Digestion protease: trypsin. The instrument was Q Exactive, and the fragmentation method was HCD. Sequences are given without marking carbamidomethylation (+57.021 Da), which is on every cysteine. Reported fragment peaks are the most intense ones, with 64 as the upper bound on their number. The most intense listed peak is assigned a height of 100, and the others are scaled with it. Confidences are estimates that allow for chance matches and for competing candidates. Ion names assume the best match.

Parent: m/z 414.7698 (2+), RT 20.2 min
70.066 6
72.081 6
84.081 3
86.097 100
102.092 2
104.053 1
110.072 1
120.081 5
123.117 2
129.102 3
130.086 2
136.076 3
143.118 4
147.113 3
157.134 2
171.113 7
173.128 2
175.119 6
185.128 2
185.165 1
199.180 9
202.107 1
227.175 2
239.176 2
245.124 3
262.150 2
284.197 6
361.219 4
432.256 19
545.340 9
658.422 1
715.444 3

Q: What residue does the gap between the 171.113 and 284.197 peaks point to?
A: A residue mass of 113.084, that of leucine or isoleucine (L/I), matches the observed gap of 113.084.

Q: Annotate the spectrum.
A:
72.081,V immonium
86.097,L/I immonium
143.118,a2
157.134,internal IA-CO
171.113,b2
175.119,y1
185.128,internal IA
199.180,internal II-CO
227.175,internal II
245.124,y2-NH3
262.150,y2
284.197,b3
361.219,y3
432.256,y4
545.340,y5
658.422,y6
715.444,y7

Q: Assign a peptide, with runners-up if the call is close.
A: LGIIAVSR
Estimated probability: 0.99

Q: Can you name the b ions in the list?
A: b2 and b3.

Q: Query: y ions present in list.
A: y1, y2, y3, y4, y5, y6 and y7.